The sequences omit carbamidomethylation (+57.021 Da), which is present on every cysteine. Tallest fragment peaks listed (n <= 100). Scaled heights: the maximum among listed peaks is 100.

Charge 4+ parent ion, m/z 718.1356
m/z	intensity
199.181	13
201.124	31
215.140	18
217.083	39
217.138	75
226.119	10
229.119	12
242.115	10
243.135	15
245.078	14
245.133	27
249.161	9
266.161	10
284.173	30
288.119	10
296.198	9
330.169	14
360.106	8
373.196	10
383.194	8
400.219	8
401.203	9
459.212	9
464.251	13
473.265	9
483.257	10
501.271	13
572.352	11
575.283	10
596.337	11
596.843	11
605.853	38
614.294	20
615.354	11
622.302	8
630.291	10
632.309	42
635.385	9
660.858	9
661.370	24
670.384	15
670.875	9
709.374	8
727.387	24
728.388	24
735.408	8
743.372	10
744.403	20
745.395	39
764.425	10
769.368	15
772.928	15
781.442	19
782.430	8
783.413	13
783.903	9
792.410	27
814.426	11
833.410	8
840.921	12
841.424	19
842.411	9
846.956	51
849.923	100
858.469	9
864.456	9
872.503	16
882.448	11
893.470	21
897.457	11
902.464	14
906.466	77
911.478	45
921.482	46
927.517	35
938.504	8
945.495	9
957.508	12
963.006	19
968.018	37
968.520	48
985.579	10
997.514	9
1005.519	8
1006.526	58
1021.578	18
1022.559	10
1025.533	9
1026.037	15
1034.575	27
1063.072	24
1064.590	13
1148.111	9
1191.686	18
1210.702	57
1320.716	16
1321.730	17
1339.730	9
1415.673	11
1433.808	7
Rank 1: MITSAAGIISLLDEDEPQLKEFALHK
Confidence: almost certain, 99%
PTMs: none; Share of listed intensity explained: 55%; Bond coverage: 16 of 25; Organism: Homo sapiens; Neutral mass: 2868.513 Da
Peak identities: 849.923 = y14++, 906.466 = y15++, 217.138 = a2, 1006.526 = y17++, 1210.702 = y10, 632.309 = b7, 217.083 = int DE-CO, 745.395 = b8, 605.853 = y10++, 201.124 = int IS, 284.173 = y2, 792.410 = y13++, 245.133 = b2, 661.370 = y11-H2O++, 1063.072 = y18++, 727.387 = b8-H2O, 744.403 = y6, 614.294 = b7-H2O, 841.424 = y14-H2O++ M+1, 963.006 = y16++, 215.140 = int IT, 1321.730 = y11-H2O, 872.503 = y7, 670.384 = y11++, 245.078 = int DE, 783.413 = y13-H2O++, 840.921 = y14-H2O++, 229.119 = int LD, 615.354 = y5, 596.843 = y10-H2O++, 897.457 = y15-H2O++, 226.119 = int PQ, 985.579 = y8, 575.283 = b6, 266.161 = y2-H2O, 858.469 = b9, 945.495 = b10, 783.903 = y13-NH3++, 1148.111 = y20++, 1339.730 = y11, 997.514 = y17-H2O++, 360.106 = int DED

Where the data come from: Sample origin: Homo sapiens. The digesting enzyme was trypsin. Tandem mass spectra were obtained on Orbitrap Fusion by means of HCD fragmentation.